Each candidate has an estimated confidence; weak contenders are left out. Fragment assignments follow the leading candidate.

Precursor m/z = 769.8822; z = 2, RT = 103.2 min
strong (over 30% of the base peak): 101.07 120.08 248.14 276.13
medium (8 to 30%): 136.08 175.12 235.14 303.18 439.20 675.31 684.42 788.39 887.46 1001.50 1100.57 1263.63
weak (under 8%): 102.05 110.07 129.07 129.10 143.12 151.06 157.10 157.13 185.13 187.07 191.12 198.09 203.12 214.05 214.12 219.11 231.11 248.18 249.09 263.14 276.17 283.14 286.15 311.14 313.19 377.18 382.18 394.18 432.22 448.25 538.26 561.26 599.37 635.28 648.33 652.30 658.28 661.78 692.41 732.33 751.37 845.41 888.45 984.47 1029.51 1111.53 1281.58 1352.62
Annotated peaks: y1 175.12 | y2 303.18 | y3 432.22 | y4 561.26 | y5 675.31 | y6 788.39 | y7 887.46 | y8 1001.50 | y9 1100.57 | y10 1263.63 | b1 129.07 | b2 276.13 | b3 439.20 | b4 538.26 | b5 652.30 | b6 751.37 | y2-NH3 286.15 | y5-NH3 658.28 | y8-NH3 984.47 | b5-NH3 635.28 | a1 101.07 | a2 248.14 | internal VN 214.12 | internal YV-CO 235.14 | internal YV 263.14 | internal FY-CO 283.14 | internal FY 311.14 | internal VNV 313.19 | internal YVN 377.18 | immonium E 102.05 | immonium F 120.08 | immonium Y 136.08
Sequence: (+57.02)-AFYVNVLNEEQR, probability 85%
Chemical formula: C68H103N19O22; Monoisotopic mass: 1537.7525 Da; Share of listed intensity explained: 85%; Backbone bonds with an ion: 11 of 11; Protein: Catalase (CAT, P04040); Protein positions: 445-456; Protein's organism: Homo sapiens; Stretches of unproven order: none

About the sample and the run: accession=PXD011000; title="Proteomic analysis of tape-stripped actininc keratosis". Organism of origin: Homo sapiens. Recorded for this sample: material: tape-stripped skin stratum corneum; clinical group: normal skin. The sample was digested using trypsin. Fragmentation was carried out by HCD, with Q Exactive as the instrument.